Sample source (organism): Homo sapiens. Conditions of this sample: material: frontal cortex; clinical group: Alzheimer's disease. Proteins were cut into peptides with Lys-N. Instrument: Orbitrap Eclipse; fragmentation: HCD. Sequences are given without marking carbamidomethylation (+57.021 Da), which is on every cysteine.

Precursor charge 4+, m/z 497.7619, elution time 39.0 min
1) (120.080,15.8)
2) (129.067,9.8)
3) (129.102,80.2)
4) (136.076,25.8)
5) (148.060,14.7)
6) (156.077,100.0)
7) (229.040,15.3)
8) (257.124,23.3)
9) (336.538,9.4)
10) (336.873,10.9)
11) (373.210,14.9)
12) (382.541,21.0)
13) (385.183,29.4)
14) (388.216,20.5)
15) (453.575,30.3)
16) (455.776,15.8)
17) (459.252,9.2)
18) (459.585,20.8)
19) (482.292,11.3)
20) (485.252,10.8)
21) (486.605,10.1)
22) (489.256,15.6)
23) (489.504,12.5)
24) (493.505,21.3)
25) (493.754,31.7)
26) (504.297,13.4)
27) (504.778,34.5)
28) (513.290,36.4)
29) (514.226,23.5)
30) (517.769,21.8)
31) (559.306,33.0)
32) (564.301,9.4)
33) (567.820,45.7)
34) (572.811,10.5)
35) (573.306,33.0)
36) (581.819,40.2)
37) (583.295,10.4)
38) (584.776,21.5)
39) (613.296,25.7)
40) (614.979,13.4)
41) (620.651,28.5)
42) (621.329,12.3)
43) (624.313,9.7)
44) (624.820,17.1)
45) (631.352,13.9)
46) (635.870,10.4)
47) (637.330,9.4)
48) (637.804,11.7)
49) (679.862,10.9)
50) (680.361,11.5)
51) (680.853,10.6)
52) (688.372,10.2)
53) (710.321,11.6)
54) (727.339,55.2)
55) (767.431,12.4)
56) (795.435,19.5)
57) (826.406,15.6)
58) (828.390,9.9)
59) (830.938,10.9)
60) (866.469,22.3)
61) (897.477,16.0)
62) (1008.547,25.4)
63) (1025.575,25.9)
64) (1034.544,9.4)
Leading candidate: KGDRILEVNHVNVEGATH 99%
Theoretical neutral mass: 1987.0235 Da; Taxon: Homo sapiens; Measured neutral mass: 1987.018 Da
Matched peaks:
129.067 → y2 2+
156.077 → y1
257.124 → y2
385.183 → y4
388.216 → b10 3+
459.252 → b12 3+
493.505 → p-NH3 4+
493.754 → p-NH3 4+ iso1
504.778 → b9-NH3 2+
513.290 → b9 2+
514.226 → y5
572.811 → b10-H2O 2+
573.306 → b10-NH3 2+
581.819 → b10 2+
613.296 → y6
620.651 → y17 3+
631.352 → b11 2+
679.862 → b12-NH3 2+
680.361 → b12-NH3 2+ iso1
688.372 → b12 2+
727.339 → y7
795.435 → b7-NH3
826.406 → y8
830.938 → b15 2+
866.469 → b16 2+
1008.547 → b9-NH3
1025.575 → b9